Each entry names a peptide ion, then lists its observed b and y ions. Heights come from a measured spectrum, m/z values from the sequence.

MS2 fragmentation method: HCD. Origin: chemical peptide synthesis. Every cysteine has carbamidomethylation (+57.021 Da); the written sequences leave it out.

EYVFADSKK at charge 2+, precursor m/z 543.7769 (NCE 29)
147.113 130 y1+
275.208 60 y2+
293.113 380 b2+
348.190 90 y6++
362.240 150 y3+
392.182 90 b3+
397.724 190 y7++
477.267 170 y4+
479.256 80 y8++
548.304 490 y5+
695.372 999 y6+
794.441 609 y7+
940.441 20 b8+
957.504 40 y8+

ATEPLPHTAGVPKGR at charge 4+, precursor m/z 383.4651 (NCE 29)
173.092 220 b2+
175.119 70 y1+
229.148 739 y4++
232.140 140 y2+
308.179 170 y9+++
340.530 420 y10+++
342.711 30 y7++
360.235 270 y3+
393.235 80 y8++
410.575 30 y12+++
457.288 999 y4+
461.764 370 y9++
510.291 869 y10++
556.357 20 y5+
566.833 80 y11++
613.378 160 y6+
615.359 130 y12++
684.415 240 y7+
922.522 60 y9+
1019.574 30 y10+

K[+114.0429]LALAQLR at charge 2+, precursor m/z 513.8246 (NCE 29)
175.119 50 y1+
288.203 40 y2+
356.229 130 b2+
416.262 60 y3+
427.266 130 b3+
487.299 210 y4+
540.350 50 b4+
600.383 280 y5+
611.388 20 b5+
671.420 999 y6+
739.446 10 b6+
784.504 230 y7+

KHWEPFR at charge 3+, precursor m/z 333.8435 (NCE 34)
175.119 799 y1+
210.124 190 y3++
226.624 10 b3++
266.161 130 b2+
322.187 569 y2+
419.240 999 y3+
436.214 40 y6++
452.240 70 b3+
548.283 50 y4+

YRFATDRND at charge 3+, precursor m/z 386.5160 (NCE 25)
134.045 120 y1+
234.124 30 b3++
248.088 20 y2+
269.642 50 b4++
310.635 90 y5++
320.172 400 b2+
404.189 290 y3+
455.730 70 b7++
467.240 689 b3+
497.739 200 y8++
512.752 200 b8++
519.216 999 y4+
538.277 549 b4+
620.263 869 y5+
639.325 50 b5+
691.301 70 y6+

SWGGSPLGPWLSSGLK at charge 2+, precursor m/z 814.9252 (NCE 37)
147.113 102 y1+
260.197 45 y2+
274.119 556 b2+
317.218 114 y3+
331.140 68 b3+
388.162 91 b4+
404.250 227 y4+
444.253 23 y8++
475.194 45 b5+
491.282 534 y5+
577.832 91 y11++
604.366 386 y6+
685.330 45 b7+
790.446 79 y7+
887.499 568 y8+
944.520 999 y9+
1057.604 227 y10+
1154.657 874 y11+
1241.689 91 y12+
1298.710 57 y13+
1355.732 295 y14+

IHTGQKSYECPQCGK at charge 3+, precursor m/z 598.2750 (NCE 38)
147.113 90 y1+
204.134 200 y2+
251.150 929 b2+
295.142 100 y5++
352.198 100 b3+
364.165 599 y3+
375.157 20 y6++
409.219 10 b4+
492.223 90 y4+
522.759 10 b9++
589.276 999 y5+
628.774 70 y10++
721.314 40 y12++
749.307 350 y6+
771.837 90 y13++
878.349 170 y7+
1041.413 130 y8+
1044.511 10 b9+
1128.445 210 y9+
1256.540 60 y10+

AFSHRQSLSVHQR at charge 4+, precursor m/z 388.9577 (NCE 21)
219.113 51 b2+
220.622 51 y3++
303.178 51 y2+
313.672 21 y5++
370.876 41 y9+++
416.562 103 y10+++
417.551 21 b11+++
440.236 113 y3+
445.573 999 y11+++
494.596 309 y12+++
507.759 41 b9++
539.305 10 y4+
555.810 21 y9++
624.339 10 y10++
626.337 51 y5+